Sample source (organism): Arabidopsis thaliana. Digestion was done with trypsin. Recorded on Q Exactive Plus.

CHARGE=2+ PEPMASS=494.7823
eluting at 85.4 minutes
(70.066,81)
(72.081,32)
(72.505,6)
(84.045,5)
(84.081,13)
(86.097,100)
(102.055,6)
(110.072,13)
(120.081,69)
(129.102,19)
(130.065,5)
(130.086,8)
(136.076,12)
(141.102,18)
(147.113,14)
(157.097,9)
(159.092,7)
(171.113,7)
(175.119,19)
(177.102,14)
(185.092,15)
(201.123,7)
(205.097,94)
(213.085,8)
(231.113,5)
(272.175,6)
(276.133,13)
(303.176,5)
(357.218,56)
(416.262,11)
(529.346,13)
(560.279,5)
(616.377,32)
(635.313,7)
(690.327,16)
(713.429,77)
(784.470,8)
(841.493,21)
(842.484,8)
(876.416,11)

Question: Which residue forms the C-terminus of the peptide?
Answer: Arginine, written R.

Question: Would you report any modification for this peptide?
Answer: No modifications to list.

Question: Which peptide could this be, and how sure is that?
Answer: FGAPSLLQR, 99%

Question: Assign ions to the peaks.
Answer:
- Imm-P, 70.066
- Imm-Q-NH3, 84.045
- Imm-L/I, 86.097
- Imm-F, 120.081
- int PS-CO, 157.097
- y1+, 175.119
- a2+, 177.102
- int PS, 185.092
- int SL, 201.123
- b2+, 205.097
- b3+, 276.133
- y2+, 303.176
- y6++, 357.218
- y3+, 416.262
- y4+, 529.346
- y5+, 616.377
- y6+, 713.429
- y7+, 784.470
- y8+, 841.493

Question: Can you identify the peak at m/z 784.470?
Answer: m/z 784.470 corresponds to y7+, i.e. the last 7 residues (APSLLQR), charge 1+.